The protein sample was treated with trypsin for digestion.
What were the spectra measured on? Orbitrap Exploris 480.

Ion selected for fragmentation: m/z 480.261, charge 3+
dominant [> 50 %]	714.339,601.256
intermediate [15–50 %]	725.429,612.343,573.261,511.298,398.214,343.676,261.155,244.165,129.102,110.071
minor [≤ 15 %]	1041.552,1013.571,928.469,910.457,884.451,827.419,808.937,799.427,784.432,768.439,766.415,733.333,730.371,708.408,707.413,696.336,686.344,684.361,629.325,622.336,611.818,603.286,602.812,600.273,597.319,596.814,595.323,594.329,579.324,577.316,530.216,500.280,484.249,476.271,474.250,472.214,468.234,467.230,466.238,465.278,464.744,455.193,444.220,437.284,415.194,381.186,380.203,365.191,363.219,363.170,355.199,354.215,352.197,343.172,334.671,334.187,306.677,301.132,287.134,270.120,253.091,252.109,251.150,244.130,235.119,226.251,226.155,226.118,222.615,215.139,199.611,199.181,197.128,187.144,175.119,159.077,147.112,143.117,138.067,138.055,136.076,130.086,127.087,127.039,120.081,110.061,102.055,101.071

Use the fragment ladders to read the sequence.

Given a precursor m/z of 480.261 and a charge of 3+, the neutral mass equals 1437.761 Da.

Take water plus a proton (19.018) as the start and read the y series from the C-terminus:
y1 147.112: +128.094 = K
y2 261.155: +114.043 = N
y3 398.214: +137.059 = H
y4 511.298: +113.084 = L/I
y5 612.343: +101.045 = T
y6 725.429: +113.086 = L/I
MH+ - last y ion: 713.34 = unidentified residues

b ions: N-terminus first, starting mass one proton (1.007):
b(n) 343.172: +342.165 = perhaps R + W (order unknown)
b(n) 472.214: +129.042 = E
b(n) 601.256: +129.042 = E
b(n) 714.339: +113.083 = L/I
b(n) 827.419: +113.080 = L/I
b(n) 928.469: +101.050 = T
b(n) 1041.552: +113.083 = L/I
What is left from the last b ion to MH+ less water: 379.21 = unidentified residues

So far the sequence reads [gap 342.165]EELLTLHNK, with masses in place of the unread parts. I and L are not distinguished.

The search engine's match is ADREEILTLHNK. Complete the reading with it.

ADR weighs 342.165, for the gap of 342.165.
Whole peptide: calculated 1437.758 Da, measured 1437.761.

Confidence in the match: confident, 99%
Annotated peaks:
mz,ion
147.11,y1
261.16,y2
398.21,y3
199.61,y3++
511.30,y4
612.34,y5
306.68,y5++
725.43,y6
363.22,y6++
684.36,y11++
343.17,b3
472.21,b4
601.26,b5
301.13,b5++
714.34,b6
827.42,b7
928.47,b8
464.74,b8++
1041.55,b9
129.10,y1-H2O
130.09,y1-NH3
244.13,y2-NH3
380.20,y3-H2O
381.19,y3-NH3
594.33,y5-H2O
595.32,y5-NH3
707.41,y6-H2O
708.41,y6-NH3
354.22,y6-H2O++
696.34,b6-H2O
910.46,b8-H2O
159.08,a2
444.22,a4
573.26,a5
686.34,a6
799.43,a7
474.25,parent-H2O+++
187.14,LT-CO internal
197.13,LT-H2O internal
215.14,LT internal
251.15,LH internal
252.11,HN internal
334.19,TLH-H2O internal
352.20,TLH internal
365.19,LHN internal
415.19,REE internal
465.28,LTLH internal
466.24,TLHN internal
530.22,DREE internal
102.06,imm(E)
110.07,imm(H)